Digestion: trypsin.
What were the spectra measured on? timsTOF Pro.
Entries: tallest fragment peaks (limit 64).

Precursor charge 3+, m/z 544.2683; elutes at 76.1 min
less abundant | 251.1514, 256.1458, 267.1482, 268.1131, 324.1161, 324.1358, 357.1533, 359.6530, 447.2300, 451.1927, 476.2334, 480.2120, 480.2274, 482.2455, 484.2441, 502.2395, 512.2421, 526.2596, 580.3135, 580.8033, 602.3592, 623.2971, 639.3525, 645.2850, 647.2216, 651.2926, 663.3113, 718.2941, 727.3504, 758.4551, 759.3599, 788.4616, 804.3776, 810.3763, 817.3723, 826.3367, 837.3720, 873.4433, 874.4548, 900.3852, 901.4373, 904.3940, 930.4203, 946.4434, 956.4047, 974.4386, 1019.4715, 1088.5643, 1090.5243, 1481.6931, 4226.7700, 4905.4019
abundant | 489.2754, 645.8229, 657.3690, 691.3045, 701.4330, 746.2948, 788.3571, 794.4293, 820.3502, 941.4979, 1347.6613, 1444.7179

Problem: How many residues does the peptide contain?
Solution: A total of 14 residues.

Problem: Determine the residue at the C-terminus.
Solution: R, arginine.

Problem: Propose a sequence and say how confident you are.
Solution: WPGMAFFHIPGTNR
Probability correct: 0.99

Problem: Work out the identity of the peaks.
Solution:
1444.7179,y13
657.3690,y6
941.4979,y8
794.4293,y7
1347.6613,y12
645.8229,y11 2+
651.2926,internal PGMAFF
837.3720,b7
1088.5643,y9
946.4434,a8
447.2300,y4
482.2455,y13 3+
974.4386,b8
580.3135,y10 2+
639.3525,y6-H2O
256.1458,a2